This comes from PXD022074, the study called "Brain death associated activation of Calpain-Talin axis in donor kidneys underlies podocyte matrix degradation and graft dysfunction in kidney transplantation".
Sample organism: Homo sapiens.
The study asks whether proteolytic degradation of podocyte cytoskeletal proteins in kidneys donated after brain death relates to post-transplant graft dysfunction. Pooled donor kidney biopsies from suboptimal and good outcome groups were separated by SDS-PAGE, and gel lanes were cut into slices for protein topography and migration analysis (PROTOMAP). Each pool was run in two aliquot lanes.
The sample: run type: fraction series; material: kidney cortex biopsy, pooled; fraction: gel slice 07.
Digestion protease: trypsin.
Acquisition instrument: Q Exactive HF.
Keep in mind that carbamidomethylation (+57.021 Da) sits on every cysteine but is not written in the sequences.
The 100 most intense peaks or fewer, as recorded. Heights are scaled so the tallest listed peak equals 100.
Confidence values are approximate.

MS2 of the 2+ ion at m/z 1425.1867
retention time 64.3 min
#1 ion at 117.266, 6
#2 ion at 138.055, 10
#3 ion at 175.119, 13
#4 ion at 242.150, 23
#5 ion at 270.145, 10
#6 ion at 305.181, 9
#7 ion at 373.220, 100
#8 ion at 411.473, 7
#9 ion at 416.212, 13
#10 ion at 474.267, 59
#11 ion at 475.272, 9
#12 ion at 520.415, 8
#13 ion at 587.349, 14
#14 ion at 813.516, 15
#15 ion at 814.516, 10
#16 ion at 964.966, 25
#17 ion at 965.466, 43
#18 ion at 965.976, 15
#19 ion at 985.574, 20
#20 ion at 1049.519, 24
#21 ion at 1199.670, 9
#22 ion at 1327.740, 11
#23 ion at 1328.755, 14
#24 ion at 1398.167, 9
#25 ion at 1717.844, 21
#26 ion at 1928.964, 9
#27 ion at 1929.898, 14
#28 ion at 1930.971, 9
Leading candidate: SSLQYSSPAPDGCGDQTLGDLLLTPTR [very likely, 90%]
Molecular formula: C120H193N33O45S
Calculated mass: 2848.3549 Da
Precursor error: +1.4 ppm
Cleavages seen: 9 of 26
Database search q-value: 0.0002
Protein: Trifunctional purine biosynthetic protein adenosine-3 (GART, P22102)
Residues: 634-660
Taxon: Homo sapiens
Measured neutral mass: 2848.359 Da
Order not fixed by the main ion series: S1-Q4, Y5-A9, P10-D15, Q16-L18, G19-D20, P25-T26
Ions assigned: 373.22 y3 | 474.27 y4 | 965.47 y18^2+ isotope | 964.97 y18^2+ | 242.15 internal LQ | 985.57 y9 | 965.98 y18^2+ 2nd isotope | 813.52 y7 | 587.35 y5 | 1328.76 y12 isotope | 416.21 b4 | 175.12 y1 | 1327.74 y12 | 814.52 y7 isotope | 270.15 b3-H2O | 1928.96 y18 | 475.27 y4 isotope